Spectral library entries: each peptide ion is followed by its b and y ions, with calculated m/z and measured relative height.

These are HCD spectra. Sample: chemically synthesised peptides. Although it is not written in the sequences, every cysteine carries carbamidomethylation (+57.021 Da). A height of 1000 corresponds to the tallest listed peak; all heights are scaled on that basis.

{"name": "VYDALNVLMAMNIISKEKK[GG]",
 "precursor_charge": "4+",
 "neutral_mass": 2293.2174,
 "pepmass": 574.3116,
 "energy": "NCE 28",
 "mz": [261.156, 263.139, 378.166, 389.251, 449.203, 469.588, 507.283, 518.293, 537.319, 562.287, 602.840, 638.358, 646.388, 676.330, 703.878, 732.390, 733.420, 760.420, 775.398, 809.955, 846.504, 866.976, 888.483, 923.518, 959.037, 1073.631],
 "intensity": [50, 30, 20, 20, 40, 40, 30, 20, 50, 50, 150, 410, 10, 210, 1000, 20, 70, 490, 240, 80, 80, 90, 30, 10, 10, 20],
 "assignment": ["y1", "b2", "b3", "y2", "b4", "y11+++", "y12+++", "y3", "y8++", "b5", "y9++", "y10++", "y4", "b6", "y11++", "y18+++", "y5", "y12++", "b7", "y13++", "y6", "y14++", "b8", "y15++", "y16++", "y8"]}

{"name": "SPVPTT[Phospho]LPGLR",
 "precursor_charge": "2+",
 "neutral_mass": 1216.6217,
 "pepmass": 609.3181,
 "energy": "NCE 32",
 "mz": [175.119, 185.092, 284.160, 288.203, 381.213, 442.277, 467.742, 482.261, 517.276, 555.361, 565.802, 736.375, 934.476, 1033.544],
 "intensity": [100, 790, 400, 20, 30, 610, 1000, 20, 80, 310, 20, 30, 830, 60],
 "assignment": ["y1", "b2", "b3", "y2", "b4", "y4", "y8++", "b5", "y9++", "y5", "y10++", "y6", "y8", "y9"]}

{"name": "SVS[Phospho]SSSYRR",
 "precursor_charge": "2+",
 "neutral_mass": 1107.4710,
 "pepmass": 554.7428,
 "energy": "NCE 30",
 "mz": [175.119, 187.108, 334.677, 378.193, 461.693, 494.283, 581.315, 668.347, 755.379, 922.378],
 "intensity": [590, 200, 190, 1000, 320, 50, 80, 100, 150, 90],
 "assignment": ["y1", "b2", "y5++", "y6++", "y7++", "y3", "y4", "y5", "y6", "y7"]}

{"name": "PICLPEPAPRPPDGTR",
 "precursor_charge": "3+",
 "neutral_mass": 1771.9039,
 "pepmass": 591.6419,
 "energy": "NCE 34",
 "mz": [175.119, 211.144, 333.188, 371.175, 448.241, 484.259, 532.286, 596.807, 642.321, 645.333, 701.875, 710.354, 781.891, 838.433, 878.444],
 "intensity": [80, 190, 430, 350, 30, 40, 620, 30, 80, 970, 260, 10, 1000, 220, 50],
 "assignment": ["y1", "b2", "y3", "b3", "y8++", "b4", "y10++", "y11++", "y6", "y12++", "y13++", "b6", "y14++", "y15++", "b8"]}

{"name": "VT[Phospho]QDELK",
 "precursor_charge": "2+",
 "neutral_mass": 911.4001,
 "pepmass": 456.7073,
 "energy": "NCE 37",
 "mz": [147.113, 260.197, 281.090, 389.239, 504.266, 632.325],
 "intensity": [1000, 990, 40, 350, 590, 290],
 "assignment": ["y1", "y2", "b2", "y3", "y4", "y5"]}

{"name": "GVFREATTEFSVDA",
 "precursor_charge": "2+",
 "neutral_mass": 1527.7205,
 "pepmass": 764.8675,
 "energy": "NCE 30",
 "mz": [157.097, 205.082, 304.150, 391.182, 431.725, 460.267, 496.246, 538.251, 569.780, 589.309, 613.288, 660.346, 761.394, 862.442, 991.484, 1138.553, 1225.585, 1324.653, 1372.638],
 "intensity": [40, 490, 140, 60, 20, 40, 170, 60, 60, 80, 160, 260, 270, 300, 1000, 450, 370, 130, 20],
 "assignment": ["b2", "y2", "y3", "y4", "b8++", "b4", "b9++", "y5", "b10++", "b5", "y11++", "b6", "b7", "b8", "b9", "b10", "b11", "b12", "y12"]}

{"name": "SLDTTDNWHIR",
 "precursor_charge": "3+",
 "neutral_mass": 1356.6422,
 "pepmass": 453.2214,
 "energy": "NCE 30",
 "mz": [175.119, 201.123, 288.203, 306.174, 316.150, 363.196, 420.709, 425.262, 471.233, 518.246, 521.757, 579.270, 611.341, 725.384, 840.411, 941.459, 1042.506],
 "intensity": [660, 700, 660, 40, 110, 170, 220, 1000, 730, 90, 410, 770, 550, 620, 880, 760, 40],
 "assignment": ["y1", "b2", "y2", "y4++", "b3", "y5++", "y6++", "y3", "y7++", "b5", "y8++", "y9++", "y4", "y5", "y6", "y7", "y8"]}

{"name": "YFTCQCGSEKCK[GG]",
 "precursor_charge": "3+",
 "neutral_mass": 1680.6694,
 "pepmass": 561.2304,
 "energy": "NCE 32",
 "mz": [261.156, 311.139, 412.187, 421.186, 491.708, 549.281, 635.752, 678.324, 686.276, 759.810, 765.356, 822.377, 982.408, 1110.467],
 "intensity": [380, 850, 200, 440, 110, 430, 350, 360, 240, 200, 790, 1000, 660, 210],
 "assignment": ["y1", "b2", "b3", "y2", "y7++", "y3", "y9++", "y4", "y10++", "y11++", "y5", "y6", "y7", "y8"]}

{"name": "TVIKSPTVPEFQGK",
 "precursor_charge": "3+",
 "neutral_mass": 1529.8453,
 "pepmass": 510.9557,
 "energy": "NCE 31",
 "mz": [147.113, 201.123, 204.134, 313.697, 314.207, 332.193, 353.182, 364.221, 442.302, 479.261, 501.766, 529.334, 608.304, 626.387, 665.872, 705.357, 727.435, 804.425, 826.503, 1002.525, 1089.557],
 "intensity": [20, 210, 70, 10, 40, 80, 900, 10, 50, 290, 10, 130, 210, 70, 20, 1000, 240, 30, 70, 40, 50],
 "assignment": ["y1", "b2", "y2", "b6++", "b3", "y3", "y6++", "b7++", "b4", "y4", "y9++", "b5", "y5", "b6", "y12++", "y6", "b7", "y7", "b8", "y9", "y10"]}